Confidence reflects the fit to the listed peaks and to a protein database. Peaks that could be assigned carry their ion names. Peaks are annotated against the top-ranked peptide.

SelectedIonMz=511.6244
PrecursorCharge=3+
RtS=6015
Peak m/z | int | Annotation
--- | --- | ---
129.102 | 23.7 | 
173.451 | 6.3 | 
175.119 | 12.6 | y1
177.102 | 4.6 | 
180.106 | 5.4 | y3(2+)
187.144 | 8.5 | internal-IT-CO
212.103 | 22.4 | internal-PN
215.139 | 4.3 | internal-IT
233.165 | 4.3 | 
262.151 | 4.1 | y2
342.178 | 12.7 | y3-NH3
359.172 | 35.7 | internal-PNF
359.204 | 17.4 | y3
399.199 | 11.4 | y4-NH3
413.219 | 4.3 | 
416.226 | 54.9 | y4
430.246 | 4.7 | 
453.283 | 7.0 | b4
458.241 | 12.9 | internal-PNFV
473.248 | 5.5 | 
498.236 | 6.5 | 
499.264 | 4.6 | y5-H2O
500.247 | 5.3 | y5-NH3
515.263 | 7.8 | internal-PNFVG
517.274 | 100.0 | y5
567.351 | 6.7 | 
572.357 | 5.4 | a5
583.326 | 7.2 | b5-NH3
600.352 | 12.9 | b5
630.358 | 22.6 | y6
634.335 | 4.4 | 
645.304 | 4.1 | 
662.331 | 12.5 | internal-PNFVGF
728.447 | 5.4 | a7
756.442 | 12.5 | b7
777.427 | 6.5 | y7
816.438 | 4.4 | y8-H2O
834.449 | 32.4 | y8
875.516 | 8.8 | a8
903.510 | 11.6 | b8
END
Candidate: KIPNFVGFITGPSR
Est. probability: 0.99
Alternative assignments: none close
Elemental formula: C72H113N19O18
Theoretical neutral mass: 1531.8511 Da
Explained intensity: 86%
Order not fixed by the main ion series: K1-N4

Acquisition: Organism(s): Fusobacterium nucleatum subsp. nucleatum ATCC 23726. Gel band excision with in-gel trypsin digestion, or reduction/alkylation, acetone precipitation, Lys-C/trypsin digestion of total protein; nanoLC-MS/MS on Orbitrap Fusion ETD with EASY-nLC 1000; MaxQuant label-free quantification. Experimental condition: strain: ATCC 23726; material: cells; genome: NZ_CP028109.1. The digestion used trypsin. Acquisition: HCD on Orbitrap Fusion.